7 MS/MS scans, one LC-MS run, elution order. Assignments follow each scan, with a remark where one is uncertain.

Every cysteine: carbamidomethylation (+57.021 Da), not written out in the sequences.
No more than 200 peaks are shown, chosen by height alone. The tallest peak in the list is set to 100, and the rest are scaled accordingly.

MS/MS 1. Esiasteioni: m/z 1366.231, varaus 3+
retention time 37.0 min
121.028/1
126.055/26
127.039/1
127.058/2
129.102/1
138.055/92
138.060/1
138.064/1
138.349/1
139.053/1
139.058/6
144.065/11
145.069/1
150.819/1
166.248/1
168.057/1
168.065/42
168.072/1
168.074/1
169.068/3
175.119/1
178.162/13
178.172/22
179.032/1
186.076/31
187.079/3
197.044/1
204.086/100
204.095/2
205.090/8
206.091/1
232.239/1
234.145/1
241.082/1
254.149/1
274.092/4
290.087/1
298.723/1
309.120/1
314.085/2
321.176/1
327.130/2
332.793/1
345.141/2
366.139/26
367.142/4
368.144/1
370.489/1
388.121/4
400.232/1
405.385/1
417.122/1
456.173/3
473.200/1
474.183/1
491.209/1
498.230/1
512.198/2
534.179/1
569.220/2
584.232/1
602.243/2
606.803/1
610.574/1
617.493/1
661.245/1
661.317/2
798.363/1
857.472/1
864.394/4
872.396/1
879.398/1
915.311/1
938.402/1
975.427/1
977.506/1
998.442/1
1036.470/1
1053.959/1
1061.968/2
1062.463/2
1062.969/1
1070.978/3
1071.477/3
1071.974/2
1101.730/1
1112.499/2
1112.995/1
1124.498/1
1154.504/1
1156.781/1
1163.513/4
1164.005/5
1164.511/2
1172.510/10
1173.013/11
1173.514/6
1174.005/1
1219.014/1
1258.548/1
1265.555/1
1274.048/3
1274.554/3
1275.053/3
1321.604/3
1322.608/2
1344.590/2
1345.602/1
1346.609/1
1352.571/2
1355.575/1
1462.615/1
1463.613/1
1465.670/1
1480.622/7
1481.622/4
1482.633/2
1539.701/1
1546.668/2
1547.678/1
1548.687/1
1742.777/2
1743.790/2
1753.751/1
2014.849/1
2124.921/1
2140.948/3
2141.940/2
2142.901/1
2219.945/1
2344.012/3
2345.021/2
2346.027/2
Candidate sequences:
1) ESQEQPVSDSHQQPNESSK with an N-glycan of about 1956 Da, composition not settled [0.90]
Peak annotations:
129.102,y1-H2O
138.055,HexNAc fragment oxonium
144.065,HexNAc fragment oxonium
145.069,HexNAc fragment oxonium iso1
168.065,HexNAc-2H2O oxonium
169.068,HexNAc-2H2O oxonium iso1
186.076,HexNAc-H2O oxonium
187.079,HexNAc-H2O oxonium iso1
204.086,HexNAc oxonium
205.090,HexNAc oxonium iso1
321.176,y3
327.130,b3-H2O
345.141,b3
366.139,HexHexNAc oxonium
367.142,HexHexNAc oxonium iso1
368.144,HexHexNAc oxonium iso2
456.173,b4-H2O
473.200,SQEQ internal
474.183,b4
512.198,HexHexNAcFuc oxonium
602.243,b5
661.317,y6
798.363,b7
1036.470,y9-H2O
1070.978,Y0^2+
1071.477,Y0^2+ iso1
1071.974,Y0^2+ iso2
1172.510,Y1^2+
1173.013,Y1^2+ iso1
1173.514,Y1^2+ iso2
1274.048,Y2^2+
1274.554,Y2^2+ iso1
1275.053,Y2^2+ iso2
1352.571,b12
1462.615,b13-H2O
1463.613,b13-H2O iso1
1480.622,b13
1481.622,b13 iso1
1482.633,b13 iso2
1539.701,y14
2140.948,Y0
2141.940,Y0 iso1
2344.012,Y1
2345.021,Y1 iso1
2346.027,Y1 iso2

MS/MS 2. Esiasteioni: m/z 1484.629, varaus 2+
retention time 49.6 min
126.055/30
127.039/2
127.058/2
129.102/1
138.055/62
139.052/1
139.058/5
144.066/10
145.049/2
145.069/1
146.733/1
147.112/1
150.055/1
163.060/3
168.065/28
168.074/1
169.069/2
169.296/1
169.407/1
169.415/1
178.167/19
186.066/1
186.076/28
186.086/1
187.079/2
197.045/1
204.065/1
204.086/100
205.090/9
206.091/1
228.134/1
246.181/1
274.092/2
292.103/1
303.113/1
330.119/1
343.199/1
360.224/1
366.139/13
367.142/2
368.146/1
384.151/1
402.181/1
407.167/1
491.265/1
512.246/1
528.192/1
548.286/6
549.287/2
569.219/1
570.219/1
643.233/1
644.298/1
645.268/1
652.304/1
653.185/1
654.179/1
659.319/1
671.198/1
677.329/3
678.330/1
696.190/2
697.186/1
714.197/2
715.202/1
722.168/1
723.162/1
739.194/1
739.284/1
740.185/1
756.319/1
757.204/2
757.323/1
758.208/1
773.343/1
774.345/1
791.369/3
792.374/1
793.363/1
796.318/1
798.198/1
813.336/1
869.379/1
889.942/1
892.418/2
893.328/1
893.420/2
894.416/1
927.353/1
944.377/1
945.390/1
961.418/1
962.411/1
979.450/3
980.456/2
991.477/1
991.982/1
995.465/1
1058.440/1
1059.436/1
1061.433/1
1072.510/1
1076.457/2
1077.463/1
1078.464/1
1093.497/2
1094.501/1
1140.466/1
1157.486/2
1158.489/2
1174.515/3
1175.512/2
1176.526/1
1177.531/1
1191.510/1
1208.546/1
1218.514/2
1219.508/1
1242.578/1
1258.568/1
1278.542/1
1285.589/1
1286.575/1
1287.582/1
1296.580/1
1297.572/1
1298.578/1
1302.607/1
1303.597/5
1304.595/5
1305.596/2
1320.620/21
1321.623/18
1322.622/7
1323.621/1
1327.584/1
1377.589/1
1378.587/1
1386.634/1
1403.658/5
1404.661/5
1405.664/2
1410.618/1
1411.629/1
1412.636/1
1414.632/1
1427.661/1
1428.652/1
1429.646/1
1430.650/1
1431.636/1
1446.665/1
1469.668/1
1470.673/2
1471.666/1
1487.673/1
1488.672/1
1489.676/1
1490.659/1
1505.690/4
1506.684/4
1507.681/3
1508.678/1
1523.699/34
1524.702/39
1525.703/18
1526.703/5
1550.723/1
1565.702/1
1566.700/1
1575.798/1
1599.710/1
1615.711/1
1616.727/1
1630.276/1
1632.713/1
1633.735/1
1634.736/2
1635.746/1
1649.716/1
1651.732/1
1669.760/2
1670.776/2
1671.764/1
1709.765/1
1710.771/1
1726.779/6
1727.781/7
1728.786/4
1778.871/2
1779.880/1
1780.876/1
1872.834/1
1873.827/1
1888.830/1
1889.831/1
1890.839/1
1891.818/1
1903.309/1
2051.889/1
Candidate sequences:
1) INNSTNEGMNVK plus an N-glycan of composition HexNAc5Hex3Fuc1 (+1647.613 Da), site not determined [0.90]
Peak annotations:
129.102,y1-H2O
138.055,HexNAc fragment oxonium
139.058,HexNAc fragment oxonium iso1
144.066,HexNAc fragment oxonium
145.069,HexNAc fragment oxonium iso1
168.065,HexNAc-2H2O oxonium
169.069,HexNAc-2H2O oxonium iso1
186.076,HexNAc-H2O oxonium
187.079,HexNAc-H2O oxonium iso1
204.086,HexNAc oxonium
205.090,HexNAc oxonium iso1
206.091,HexNAc oxonium iso2
303.113,GMN internal
360.224,y3
366.139,HexHexNAc oxonium
367.142,HexHexNAc oxonium iso1
368.146,HexHexNAc oxonium iso2
402.181,GMNV internal
528.192,Hex2HexNAc oxonium
548.286,y5
549.287,y5 iso1
677.329,y6
678.330,y6 iso1
774.345,y7-NH3
791.369,y7
792.374,y7 iso1
892.418,y8
893.420,y8 iso1
894.416,y8 iso2
979.450,y9
980.456,y9 iso1
1076.457,y10-NH3
1077.463,y10-NH3 iso1
1093.497,y10
1094.501,y10 iso1
1157.486,b11-NH3
1158.489,b11-NH3 iso1
1174.515,b11
1175.512,b11 iso1
1320.620,Y0
1321.623,Y0 iso1
1322.622,Y0 iso2
1323.621,Y0 iso3
1523.699,Y1
1524.702,Y1 iso1
1525.703,Y1 iso2
1526.703,Y1 iso3
1669.760,Y1+Fuc
1670.776,Y1+Fuc iso1
1726.779,Y2
1727.781,Y2 iso1
1728.786,Y2 iso2
1888.830,Y3
1889.831,Y3 iso1
1890.839,Y3 iso2

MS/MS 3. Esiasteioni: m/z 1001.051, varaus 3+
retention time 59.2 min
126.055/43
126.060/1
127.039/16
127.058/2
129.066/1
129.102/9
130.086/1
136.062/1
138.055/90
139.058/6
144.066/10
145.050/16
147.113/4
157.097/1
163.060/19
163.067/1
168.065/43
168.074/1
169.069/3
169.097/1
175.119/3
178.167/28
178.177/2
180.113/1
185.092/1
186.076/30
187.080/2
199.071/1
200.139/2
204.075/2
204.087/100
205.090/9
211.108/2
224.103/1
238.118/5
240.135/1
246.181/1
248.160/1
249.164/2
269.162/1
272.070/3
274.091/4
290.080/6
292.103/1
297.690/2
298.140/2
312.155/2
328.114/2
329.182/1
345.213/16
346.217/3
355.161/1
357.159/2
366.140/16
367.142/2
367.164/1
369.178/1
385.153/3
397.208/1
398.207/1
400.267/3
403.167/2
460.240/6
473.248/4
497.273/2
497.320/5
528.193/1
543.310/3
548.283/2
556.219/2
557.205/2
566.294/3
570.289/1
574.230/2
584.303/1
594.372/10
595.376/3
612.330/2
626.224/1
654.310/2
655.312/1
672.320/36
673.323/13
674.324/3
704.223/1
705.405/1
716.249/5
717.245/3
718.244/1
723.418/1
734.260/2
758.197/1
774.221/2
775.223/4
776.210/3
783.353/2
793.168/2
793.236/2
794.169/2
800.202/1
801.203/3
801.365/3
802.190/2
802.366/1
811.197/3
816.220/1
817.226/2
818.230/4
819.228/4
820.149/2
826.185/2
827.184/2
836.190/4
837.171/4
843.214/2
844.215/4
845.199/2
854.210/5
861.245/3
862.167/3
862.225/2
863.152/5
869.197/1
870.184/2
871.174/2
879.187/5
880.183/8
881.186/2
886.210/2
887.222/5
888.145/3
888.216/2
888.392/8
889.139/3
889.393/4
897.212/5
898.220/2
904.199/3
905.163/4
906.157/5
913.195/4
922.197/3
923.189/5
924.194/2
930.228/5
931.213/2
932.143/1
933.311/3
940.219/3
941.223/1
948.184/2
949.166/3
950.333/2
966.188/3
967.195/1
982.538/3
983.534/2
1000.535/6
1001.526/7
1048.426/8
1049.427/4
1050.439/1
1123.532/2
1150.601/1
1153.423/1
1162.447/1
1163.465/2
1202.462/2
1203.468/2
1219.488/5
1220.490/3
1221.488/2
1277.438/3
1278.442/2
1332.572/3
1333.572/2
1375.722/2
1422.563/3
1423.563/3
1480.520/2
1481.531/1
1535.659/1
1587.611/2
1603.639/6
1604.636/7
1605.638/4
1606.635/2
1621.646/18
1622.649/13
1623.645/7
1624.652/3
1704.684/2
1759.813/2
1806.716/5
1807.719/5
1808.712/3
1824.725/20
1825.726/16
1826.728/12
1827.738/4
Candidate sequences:
1) ECLGNCSEPDDPTK plus an N-glycan near 1378 Da; its composition is open, taking the precursor as the M+1 isotope peak [0.90]
Peak annotations:
129.102,y1-H2O
138.055,HexNAc fragment oxonium
139.058,HexNAc fragment oxonium iso1
144.066,HexNAc fragment oxonium
147.113,y1
168.065,HexNAc-2H2O oxonium
169.069,HexNAc-2H2O oxonium iso1
186.076,HexNAc-H2O oxonium
187.080,HexNAc-H2O oxonium iso1
204.087,HexNAc oxonium
205.090,HexNAc oxonium iso1
272.070,b2-H2O
290.080,b2
328.114,PDD internal
345.213,y3
346.217,y3 iso1
366.140,HexHexNAc oxonium
367.142,HexHexNAc oxonium iso1
385.153,b3-H2O
403.167,b3
460.240,y4
556.219,b5-H2O
557.205,b5-NH3
574.230,b5
654.310,y6-H2O
655.312,y6-H2O iso1
672.320,y6
673.323,y6 iso1
674.324,y6 iso2
716.249,b6-H2O
717.245,b6-H2O iso1
718.244,b6-H2O iso2
783.353,y7-H2O
801.365,y7
802.366,y7 iso1
888.392,y8
889.393,y8 iso1
933.311,b8-NH3
950.333,b8
1048.426,y9
1049.427,y9 iso1
1050.439,y9 iso2
1202.462,y11-NH3
1203.468,y11-NH3 iso1
1219.488,y11
1220.490,y11 iso1
1221.488,y11 iso2
1277.438,b11
1278.442,b11 iso1
1332.572,y12
1333.572,y12 iso1
1621.646,Y0
1622.649,Y0 iso1
1623.645,Y0 iso2
1624.652,Y0 iso3
1824.725,Y1
1825.726,Y1 iso1
1826.728,Y1 iso2
1827.738,Y1 iso3

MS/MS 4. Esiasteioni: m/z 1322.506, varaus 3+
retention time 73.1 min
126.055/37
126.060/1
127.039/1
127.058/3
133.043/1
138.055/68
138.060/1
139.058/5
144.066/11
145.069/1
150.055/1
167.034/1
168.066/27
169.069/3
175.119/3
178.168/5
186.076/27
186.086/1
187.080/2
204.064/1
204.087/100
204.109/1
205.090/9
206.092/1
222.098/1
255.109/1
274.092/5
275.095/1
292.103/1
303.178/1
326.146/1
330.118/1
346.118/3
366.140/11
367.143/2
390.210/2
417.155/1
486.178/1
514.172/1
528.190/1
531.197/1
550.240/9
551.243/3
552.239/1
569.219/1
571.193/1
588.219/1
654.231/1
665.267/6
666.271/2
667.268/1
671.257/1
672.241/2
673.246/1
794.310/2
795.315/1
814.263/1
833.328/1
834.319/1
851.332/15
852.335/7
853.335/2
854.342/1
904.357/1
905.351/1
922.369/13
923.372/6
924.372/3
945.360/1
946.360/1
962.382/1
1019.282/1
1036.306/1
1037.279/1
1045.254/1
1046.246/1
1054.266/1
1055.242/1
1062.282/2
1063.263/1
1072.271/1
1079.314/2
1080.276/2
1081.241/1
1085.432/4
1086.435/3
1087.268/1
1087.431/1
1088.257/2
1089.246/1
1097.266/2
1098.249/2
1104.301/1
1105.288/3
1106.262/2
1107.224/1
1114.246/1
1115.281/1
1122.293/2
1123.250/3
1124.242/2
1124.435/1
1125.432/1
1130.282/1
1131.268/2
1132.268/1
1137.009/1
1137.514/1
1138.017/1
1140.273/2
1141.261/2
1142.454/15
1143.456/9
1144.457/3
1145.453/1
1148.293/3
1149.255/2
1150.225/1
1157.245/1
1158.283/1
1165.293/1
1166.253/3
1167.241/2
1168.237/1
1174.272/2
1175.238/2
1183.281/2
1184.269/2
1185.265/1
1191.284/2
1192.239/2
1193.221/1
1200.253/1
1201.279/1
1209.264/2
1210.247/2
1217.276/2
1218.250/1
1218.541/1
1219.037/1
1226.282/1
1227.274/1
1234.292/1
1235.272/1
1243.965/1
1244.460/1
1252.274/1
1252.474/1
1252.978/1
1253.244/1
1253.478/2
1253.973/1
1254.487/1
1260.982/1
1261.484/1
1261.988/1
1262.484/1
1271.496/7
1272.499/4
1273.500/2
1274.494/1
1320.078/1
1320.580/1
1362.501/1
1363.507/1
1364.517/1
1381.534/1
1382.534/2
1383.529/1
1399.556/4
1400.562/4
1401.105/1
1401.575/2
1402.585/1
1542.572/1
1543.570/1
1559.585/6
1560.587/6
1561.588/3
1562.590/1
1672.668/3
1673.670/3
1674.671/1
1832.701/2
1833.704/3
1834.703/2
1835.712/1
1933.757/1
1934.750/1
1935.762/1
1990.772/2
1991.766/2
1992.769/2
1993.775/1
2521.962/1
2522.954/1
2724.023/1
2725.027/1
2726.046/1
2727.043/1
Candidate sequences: no reliable match

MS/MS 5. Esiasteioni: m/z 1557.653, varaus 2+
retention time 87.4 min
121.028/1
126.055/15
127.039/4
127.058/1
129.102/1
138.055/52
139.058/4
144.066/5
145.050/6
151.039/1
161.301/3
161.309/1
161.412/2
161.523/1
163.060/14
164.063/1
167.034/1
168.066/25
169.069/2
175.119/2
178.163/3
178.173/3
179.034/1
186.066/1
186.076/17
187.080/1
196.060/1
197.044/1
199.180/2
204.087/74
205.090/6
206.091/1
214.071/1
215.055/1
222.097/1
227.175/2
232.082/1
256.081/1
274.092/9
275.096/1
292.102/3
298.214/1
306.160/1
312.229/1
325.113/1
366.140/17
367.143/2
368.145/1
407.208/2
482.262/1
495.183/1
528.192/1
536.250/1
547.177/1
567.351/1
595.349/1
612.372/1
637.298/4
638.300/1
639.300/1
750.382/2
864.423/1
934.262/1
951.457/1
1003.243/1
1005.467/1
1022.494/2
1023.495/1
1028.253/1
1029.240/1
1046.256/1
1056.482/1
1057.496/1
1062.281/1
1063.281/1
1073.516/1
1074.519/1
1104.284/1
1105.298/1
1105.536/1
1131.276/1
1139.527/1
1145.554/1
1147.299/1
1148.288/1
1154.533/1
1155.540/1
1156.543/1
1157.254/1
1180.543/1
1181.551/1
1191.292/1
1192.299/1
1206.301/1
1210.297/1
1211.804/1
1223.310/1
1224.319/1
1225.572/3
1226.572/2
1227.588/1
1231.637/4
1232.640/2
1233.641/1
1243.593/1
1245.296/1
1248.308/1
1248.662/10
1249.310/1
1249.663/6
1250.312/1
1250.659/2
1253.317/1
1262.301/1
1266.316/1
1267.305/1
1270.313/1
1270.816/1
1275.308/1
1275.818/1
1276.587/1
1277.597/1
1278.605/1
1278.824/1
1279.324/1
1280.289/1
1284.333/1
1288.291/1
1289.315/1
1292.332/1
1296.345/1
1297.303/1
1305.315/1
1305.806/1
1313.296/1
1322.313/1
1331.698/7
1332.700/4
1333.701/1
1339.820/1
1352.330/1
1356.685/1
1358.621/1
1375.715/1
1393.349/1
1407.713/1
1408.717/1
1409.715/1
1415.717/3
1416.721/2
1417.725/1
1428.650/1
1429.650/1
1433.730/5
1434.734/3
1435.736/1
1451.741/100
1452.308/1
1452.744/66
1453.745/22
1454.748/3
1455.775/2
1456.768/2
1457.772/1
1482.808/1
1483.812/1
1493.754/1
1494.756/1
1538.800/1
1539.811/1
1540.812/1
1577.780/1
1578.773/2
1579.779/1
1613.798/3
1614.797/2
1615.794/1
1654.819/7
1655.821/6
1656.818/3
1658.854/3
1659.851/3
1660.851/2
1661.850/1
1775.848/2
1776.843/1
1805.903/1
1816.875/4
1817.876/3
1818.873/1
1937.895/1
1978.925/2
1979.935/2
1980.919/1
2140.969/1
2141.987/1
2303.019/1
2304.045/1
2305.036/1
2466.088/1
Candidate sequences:
1) LIASNITETMR carrying about 1865 Da of N-glycan of unsettled composition, taking the precursor as the M+1 isotope peak [0.90]
Peak annotations:
138.055,HexNAc fragment oxonium
139.058,HexNAc fragment oxonium iso1
144.066,HexNAc fragment oxonium
168.066,HexNAc-2H2O oxonium
169.069,HexNAc-2H2O oxonium iso1
175.119,y1
186.076,HexNAc-H2O oxonium
187.080,HexNAc-H2O oxonium iso1
199.180,a2
204.087,HexNAc oxonium
205.090,HexNAc oxonium iso1
206.091,HexNAc oxonium iso2
227.175,b2
366.140,HexHexNAc oxonium
367.143,HexHexNAc oxonium iso1
368.145,HexHexNAc oxonium iso2
407.208,y3
528.192,Hex2HexNAc oxonium
536.250,y4
637.298,y5
638.300,y5 iso1
639.300,y5 iso2
750.382,y6
1022.494,y9
1023.495,y9 iso1
1248.662,Y0
1249.663,Y0 iso1
1250.659,Y0 iso2
1451.741,Y1
1452.744,Y1 iso1
1453.745,Y1 iso2
1454.748,Y1 iso3
1654.819,Y2
1655.821,Y2 iso1
1656.818,Y2 iso2
1816.875,Y3
1817.876,Y3 iso1
1818.873,Y3 iso2
1978.925,Y4
1979.935,Y4 iso1

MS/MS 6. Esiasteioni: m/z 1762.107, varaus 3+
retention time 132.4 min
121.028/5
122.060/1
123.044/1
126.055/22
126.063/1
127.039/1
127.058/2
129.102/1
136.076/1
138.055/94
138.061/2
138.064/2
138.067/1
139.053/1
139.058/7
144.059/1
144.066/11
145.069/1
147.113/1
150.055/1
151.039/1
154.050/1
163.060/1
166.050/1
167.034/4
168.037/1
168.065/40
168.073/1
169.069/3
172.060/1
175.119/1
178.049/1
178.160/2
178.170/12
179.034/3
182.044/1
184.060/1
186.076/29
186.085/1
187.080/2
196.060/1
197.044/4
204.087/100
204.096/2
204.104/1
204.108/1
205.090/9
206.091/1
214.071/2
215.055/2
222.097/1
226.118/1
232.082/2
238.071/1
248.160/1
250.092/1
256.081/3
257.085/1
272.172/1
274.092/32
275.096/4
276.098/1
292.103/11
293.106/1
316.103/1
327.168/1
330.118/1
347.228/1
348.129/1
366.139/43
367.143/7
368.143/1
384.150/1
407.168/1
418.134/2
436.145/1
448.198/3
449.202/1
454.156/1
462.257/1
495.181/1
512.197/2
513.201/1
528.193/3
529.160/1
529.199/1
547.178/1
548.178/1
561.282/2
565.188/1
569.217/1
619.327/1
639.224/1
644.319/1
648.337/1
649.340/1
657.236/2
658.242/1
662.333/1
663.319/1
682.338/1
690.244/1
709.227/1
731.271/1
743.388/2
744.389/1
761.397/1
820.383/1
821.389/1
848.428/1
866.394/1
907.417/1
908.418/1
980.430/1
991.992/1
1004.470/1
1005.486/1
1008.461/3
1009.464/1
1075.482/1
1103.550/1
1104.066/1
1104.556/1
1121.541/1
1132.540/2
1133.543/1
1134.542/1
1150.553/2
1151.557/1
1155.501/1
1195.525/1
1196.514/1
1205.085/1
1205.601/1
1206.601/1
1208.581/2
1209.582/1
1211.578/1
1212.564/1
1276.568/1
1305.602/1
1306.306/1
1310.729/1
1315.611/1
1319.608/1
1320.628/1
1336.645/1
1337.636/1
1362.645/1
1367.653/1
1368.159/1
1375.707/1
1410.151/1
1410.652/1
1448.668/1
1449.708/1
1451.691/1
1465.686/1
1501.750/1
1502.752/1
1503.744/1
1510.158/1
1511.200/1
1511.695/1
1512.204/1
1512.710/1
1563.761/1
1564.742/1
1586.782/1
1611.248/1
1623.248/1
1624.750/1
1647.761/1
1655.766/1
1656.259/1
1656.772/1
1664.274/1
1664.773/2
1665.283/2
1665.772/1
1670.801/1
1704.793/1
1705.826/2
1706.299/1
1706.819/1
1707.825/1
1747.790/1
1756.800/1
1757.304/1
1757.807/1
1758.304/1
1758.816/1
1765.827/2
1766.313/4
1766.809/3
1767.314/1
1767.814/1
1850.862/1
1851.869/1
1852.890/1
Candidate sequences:
1) FYHITVSSSQPNSSNDNIQSITSGDWDVTK with an N-glycan of about 1956 Da, composition not settled, taking the precursor as the M+1 isotope peak [0.90]
Peak annotations:
129.102,y1-H2O
138.055,HexNAc fragment oxonium
144.066,HexNAc fragment oxonium
145.069,HexNAc fragment oxonium iso1
168.065,HexNAc-2H2O oxonium
169.069,HexNAc-2H2O oxonium iso1
186.076,HexNAc-H2O oxonium
187.080,HexNAc-H2O oxonium iso1
204.087,HexNAc oxonium
226.118,QP internal
366.139,HexHexNAc oxonium
367.143,HexHexNAc oxonium iso1
368.143,HexHexNAc oxonium iso2
448.198,b3
449.202,b3 iso1
512.197,HexHexNAcFuc oxonium
513.201,HexHexNAcFuc oxonium iso1
528.193,Hex2HexNAc oxonium
529.199,Hex2HexNAc oxonium iso1
561.282,b4
648.337,y5
649.340,y5 iso1
743.388,b6-H2O
744.389,b6-H2O iso1
907.417,y8
908.418,y8 iso1
1008.461,y9
1009.464,y9 iso1
1121.541,y10
1132.540,b10-H2O
1133.543,b10-H2O iso1
1134.542,b10-H2O iso2
1150.553,b10
1151.557,b10 iso1
1208.581,y11
1209.582,y11 iso1
1336.645,y12
1664.274,Y0^2+
1664.773,Y0^2+ iso1
1665.283,Y0^2+ iso2
1665.772,Y0^2+ iso3
1765.827,Y1^2+

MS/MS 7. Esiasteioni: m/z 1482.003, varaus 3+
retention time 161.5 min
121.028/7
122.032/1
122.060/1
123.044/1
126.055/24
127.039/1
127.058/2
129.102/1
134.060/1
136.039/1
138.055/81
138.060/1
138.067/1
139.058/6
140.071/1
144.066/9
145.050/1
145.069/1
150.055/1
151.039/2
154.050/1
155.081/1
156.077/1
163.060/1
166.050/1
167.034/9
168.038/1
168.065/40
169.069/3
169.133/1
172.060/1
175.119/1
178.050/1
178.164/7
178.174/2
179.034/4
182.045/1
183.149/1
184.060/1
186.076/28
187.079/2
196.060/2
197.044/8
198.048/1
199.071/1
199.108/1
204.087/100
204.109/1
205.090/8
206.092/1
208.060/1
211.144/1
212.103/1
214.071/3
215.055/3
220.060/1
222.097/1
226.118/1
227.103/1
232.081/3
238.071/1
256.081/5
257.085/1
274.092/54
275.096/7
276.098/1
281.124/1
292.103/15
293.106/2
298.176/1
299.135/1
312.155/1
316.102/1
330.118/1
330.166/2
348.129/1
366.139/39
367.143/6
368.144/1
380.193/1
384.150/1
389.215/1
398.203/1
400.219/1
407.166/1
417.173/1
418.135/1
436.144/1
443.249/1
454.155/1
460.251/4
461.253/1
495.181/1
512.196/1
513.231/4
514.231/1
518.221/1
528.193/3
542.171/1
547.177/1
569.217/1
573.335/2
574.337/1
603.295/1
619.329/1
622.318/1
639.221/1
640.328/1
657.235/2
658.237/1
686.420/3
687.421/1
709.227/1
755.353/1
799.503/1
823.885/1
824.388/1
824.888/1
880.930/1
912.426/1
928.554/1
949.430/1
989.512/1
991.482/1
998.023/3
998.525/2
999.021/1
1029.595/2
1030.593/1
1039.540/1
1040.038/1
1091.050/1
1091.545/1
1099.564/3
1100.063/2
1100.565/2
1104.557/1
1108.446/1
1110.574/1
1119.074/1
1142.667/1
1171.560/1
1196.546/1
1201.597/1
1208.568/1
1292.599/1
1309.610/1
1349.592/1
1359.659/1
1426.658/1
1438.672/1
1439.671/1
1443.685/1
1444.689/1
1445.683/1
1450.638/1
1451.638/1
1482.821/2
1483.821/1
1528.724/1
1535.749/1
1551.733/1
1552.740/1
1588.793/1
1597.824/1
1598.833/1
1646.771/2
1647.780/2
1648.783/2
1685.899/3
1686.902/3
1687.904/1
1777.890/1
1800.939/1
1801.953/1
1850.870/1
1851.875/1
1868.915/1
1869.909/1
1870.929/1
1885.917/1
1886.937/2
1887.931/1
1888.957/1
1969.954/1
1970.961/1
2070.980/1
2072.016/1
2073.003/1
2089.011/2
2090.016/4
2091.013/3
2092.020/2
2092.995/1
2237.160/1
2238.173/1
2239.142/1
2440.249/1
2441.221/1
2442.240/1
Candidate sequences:
1) LEPNSVDPENITEILIANQK with an N-glycan of about 2206 Da, composition not settled, taking the precursor as the M+1 isotope peak [0.90]
Peak annotations:
129.102,y1-H2O
138.055,HexNAc fragment oxonium
139.058,HexNAc fragment oxonium iso1
144.066,HexNAc fragment oxonium
145.069,HexNAc fragment oxonium iso1
168.065,HexNAc-2H2O oxonium
169.069,HexNAc-2H2O oxonium iso1
186.076,HexNAc-H2O oxonium
187.079,HexNAc-H2O oxonium iso1
199.108,EP-CO internal
204.087,HexNAc oxonium
205.090,HexNAc oxonium iso1
206.092,HexNAc oxonium iso2
212.103,PN internal
227.103,EP internal
274.092,NeuAc-H2O oxonium
275.096,NeuAc-H2O oxonium iso1
276.098,NeuAc-H2O oxonium iso2
281.124,PNS-H2O internal
292.103,NeuAc oxonium
293.106,NeuAc oxonium iso1
299.135,PNS internal
312.155,VDP internal
366.139,HexHexNAc oxonium
367.143,HexHexNAc oxonium iso1
368.144,HexHexNAc oxonium iso2
389.215,y3
398.203,PNSV internal
460.251,y4
461.253,y4 iso1
512.196,HexHexNAcFuc oxonium
513.231,PNSVD internal
514.231,PNSVD internal iso1
528.193,Hex2HexNAc oxonium
573.335,y5
574.337,y5 iso1
657.235,HexHexNAcNeuAc oxonium
658.237,HexHexNAcNeuAc oxonium iso1
686.420,y6
687.421,y6 iso1
799.503,y7
998.023,y18^2+
998.525,y18^2+ iso1
999.021,y18^2+ iso2
1029.595,y9
1030.593,y9 iso1
2237.160,Y0
2238.173,Y0 iso1
2440.249,Y1

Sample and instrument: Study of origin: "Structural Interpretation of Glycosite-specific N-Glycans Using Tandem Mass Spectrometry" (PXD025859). Sample details: organism: Mus musculus; material: brain; treatment: untreated; extract: C18 desalting, MAX then HILIC glycopeptide enrichment. The peptides come from proteins digested with trypsin. How were the spectra acquired? On Orbitrap Fusion Lumos, using HCD.